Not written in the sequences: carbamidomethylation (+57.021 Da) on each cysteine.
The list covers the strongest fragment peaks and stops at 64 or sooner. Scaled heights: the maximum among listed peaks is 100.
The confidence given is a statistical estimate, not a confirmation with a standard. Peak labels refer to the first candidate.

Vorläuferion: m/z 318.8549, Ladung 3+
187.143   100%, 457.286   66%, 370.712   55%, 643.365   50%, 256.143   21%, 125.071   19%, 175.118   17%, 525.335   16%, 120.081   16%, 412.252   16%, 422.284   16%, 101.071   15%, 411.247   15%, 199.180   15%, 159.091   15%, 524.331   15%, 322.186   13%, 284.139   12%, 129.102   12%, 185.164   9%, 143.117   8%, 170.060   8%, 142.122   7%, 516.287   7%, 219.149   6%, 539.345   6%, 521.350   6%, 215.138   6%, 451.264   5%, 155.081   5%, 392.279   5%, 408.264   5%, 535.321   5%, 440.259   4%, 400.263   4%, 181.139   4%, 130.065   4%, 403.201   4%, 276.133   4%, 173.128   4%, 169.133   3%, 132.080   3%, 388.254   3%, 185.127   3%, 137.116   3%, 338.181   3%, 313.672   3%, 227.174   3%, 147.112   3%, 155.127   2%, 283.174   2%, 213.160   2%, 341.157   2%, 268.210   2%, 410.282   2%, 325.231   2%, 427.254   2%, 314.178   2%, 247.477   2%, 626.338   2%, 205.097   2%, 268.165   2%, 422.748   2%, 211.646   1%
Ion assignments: 155.081 = internal-GP | 159.091 = Imm-W | 175.118 = y1 | 187.143 = a2 | 215.138 = b2 | 247.477 = y6 3+ | 256.143 = internal-PW-CO | 283.174 = internal-GPK | 284.139 = internal-PW | 313.672 = y5-NH3 2+ | 322.186 = y5 2+ | 341.157 = internal-PWG | 370.712 = y6 2+ | 400.263 = y3 | 427.254 = y7 2+ | 440.259 = y4-NH3 | 457.286 = y4 | 626.338 = y5-NH3 | 643.365 = y5
Candidate peptides:
1. TLPWGPKR, 99%
Mass error: -1.9 ppm
Share of listed intensity explained: 56%
Source protein: Vigilin (HDLBP, Q00341)
Protein positions: 1261-1268
Species: Homo sapiens
Residues whose order the peaks leave open: P6-K7

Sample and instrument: The sample was sourced from Homo sapiens. Sample details: extract: whole proteome; method: triplex SILAC (light/medium/heavy), basic reversed-phase fractionation, Q Exactive; silac mix: light lenalidomide 1 uM, medium lenalidomide 10 uM, heavy DMSO; fraction: 12. The protease here was trypsin. MS2 fragmentation method: HCD.